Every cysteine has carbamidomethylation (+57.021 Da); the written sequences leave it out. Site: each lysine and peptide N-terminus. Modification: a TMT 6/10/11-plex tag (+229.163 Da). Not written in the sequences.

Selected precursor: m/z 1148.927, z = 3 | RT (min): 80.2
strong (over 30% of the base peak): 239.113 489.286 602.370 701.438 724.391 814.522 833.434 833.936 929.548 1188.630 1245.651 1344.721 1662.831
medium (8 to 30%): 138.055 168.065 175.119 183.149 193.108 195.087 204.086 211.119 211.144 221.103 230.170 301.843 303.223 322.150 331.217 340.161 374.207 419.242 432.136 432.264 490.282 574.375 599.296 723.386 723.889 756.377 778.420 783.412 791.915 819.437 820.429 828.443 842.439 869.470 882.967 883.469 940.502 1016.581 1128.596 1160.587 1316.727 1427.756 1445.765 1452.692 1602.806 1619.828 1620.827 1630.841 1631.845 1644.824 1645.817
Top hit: TTGIVLDSGDGVTHTVPIYEGYALP(ox)H(ox)AIMR (65%) or TTGIVLDSGDGVTHTVPIYEGYALP(ox)HAIM(ox)R (10%)
Peak assignments (first sequence):
* 175.12 = y1+
* 183.15 = int(PI-CO)
* 211.12 = int(TH-CO)
* 211.14 = int(PI)
* 221.10 = int(TH-H2O)
* 230.17 = tag ion
* 239.11 = int(TH)
* 303.22 = a1+
* 322.15 = int(THT-H2O)
* 331.22 = b1+
* 340.16 = int(THT)
* 374.21 = int(PIY)
* 419.24 = y3+
* 432.26 = b2+
* 489.29 = b3+
* 490.28 = y4+
* 574.38 = a4+
* 602.37 = b4+
* 701.44 = b5+
* 756.38 = y6+
* 791.92 = b14++
* 814.52 = b6+
* 833.43 = b15-H2O++
* 833.94 = b15-H2O++ M+1
* 842.44 = b15++
* 869.47 = y7+
* 882.97 = b16-H2O++
* 883.47 = b16-H2O++ M+1
* 929.55 = b7+
* 940.50 = y8+
* 1016.58 = b8+
* 1160.59 = y10+
* 1188.63 = b10+
* 1245.65 = b11+
* 1316.73 = a12+
* 1344.72 = b12+
* 1427.76 = b13-H2O+
* 1445.77 = b13+
* 1452.69 = y12+
* 1644.82 = y14-H2O+
* 1645.82 = y14-H2O+ M+1
* 1662.83 = y14+

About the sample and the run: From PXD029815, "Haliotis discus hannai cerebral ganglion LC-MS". The sample originates from Haliotis discus hannai. Recorded for this sample: run type: fraction series; material: cerebral ganglion; time of day: 00:00 (group D) and 12:00 (group L) mixed in TMT set. The sample was digested using trypsin. Recorded with HCD fragmentation (instrument: LTQ FT).